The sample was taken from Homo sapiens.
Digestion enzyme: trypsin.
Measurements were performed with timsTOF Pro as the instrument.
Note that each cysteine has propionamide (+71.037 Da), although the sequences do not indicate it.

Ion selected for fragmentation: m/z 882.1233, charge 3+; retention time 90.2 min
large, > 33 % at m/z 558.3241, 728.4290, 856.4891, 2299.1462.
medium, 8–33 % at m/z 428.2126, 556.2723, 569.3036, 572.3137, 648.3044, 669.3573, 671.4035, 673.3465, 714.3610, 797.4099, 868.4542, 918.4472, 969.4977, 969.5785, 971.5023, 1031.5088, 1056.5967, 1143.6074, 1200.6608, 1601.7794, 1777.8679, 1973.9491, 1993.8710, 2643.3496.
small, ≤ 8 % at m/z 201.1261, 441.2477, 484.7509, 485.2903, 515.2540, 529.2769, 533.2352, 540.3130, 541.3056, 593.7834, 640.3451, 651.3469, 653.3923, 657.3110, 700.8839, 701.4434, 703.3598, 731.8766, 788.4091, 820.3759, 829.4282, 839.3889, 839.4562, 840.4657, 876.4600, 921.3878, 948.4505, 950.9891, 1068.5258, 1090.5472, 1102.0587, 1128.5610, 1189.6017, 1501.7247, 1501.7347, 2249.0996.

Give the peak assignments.
558.3241 = y5; 671.4035 = y6; 728.4290 = y7; 856.4891 = y8; 969.5785 = y9; 485.2903 = y9^2; 1056.5967 = y10; 572.3137 = y11^2; 1200.6608 = y12; 700.8839 = y14^2; 428.2126 = b4; 556.2723 = b5; 669.3573 = b6; 797.4099 = b7; 868.4542 = b8; 969.4977 = b9; 1501.7347 = b14; 1973.9491 = b19; 540.3130 = y5-H2O; 541.3056 = y5-NH3; 653.3923 = y6-H2O; 839.4562 = y8-NH3; 829.4282 = y16-H2O^2; 651.3469 = b6-H2O; 201.1261 = a2; 876.4600 = precursor-NH3^3; 441.2477 = internal IAQQ

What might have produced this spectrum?
DIAQQLQATCTSLGSSIQGLPTNVK, 99%

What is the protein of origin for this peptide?
Perilipin-3 (PLIN3, O60664), residues 332 to 356.

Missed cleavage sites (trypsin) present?
None.

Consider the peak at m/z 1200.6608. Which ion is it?
That peak, m/z 1200.6608, is y12: the last 12 residues (GSSIQGLPTNVK), charge 1+.

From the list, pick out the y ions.
y5, y6, y7, y8, y9, y10, y11, y12 and y14.